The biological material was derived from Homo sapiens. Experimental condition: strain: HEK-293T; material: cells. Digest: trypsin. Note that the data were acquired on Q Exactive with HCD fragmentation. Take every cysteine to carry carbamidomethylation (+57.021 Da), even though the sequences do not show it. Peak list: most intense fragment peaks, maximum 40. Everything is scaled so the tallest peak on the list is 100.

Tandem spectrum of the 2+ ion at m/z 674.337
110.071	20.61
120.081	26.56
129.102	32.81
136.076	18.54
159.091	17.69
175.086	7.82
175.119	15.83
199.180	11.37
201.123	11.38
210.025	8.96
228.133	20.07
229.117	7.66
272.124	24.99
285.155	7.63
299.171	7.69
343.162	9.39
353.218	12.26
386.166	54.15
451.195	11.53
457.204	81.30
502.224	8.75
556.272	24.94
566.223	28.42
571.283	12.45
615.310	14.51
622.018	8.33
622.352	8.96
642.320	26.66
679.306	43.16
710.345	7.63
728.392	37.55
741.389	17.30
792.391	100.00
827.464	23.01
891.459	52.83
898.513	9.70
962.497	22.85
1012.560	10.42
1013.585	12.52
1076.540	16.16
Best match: [Carbamyl]-DINAVLIDM[Oxidation]ER, probability 0.90
Monoisotopic mass: 1346.6500 Da
Share of listed intensity explained: 69%
Bond coverage: 8 of 10
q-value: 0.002
From protein: Double-stranded RNA-specific adenosine deaminase (ADAR, P55265)
Neutral mass: 1346.659 Da
Residues whose order the peaks leave open: D1-I2, M9-E10
Assigned peaks:
  175.119 y1
  201.123 internal ID-CO
  228.133 internal IN
  229.117 internal ID
  272.124 b2
  285.155 internal NAV
  299.171 internal INA
  386.166 b3
  451.195 y3
  457.204 b4
  502.224 y4-CH4SO
  556.272 b5
  566.223 y4
  615.310 y5-CH4SO
  679.306 y5
  728.392 y6-CH4SO
  792.391 y6
  827.464 y7-CH4SO
  891.459 y7
  962.497 y8
  1076.540 y9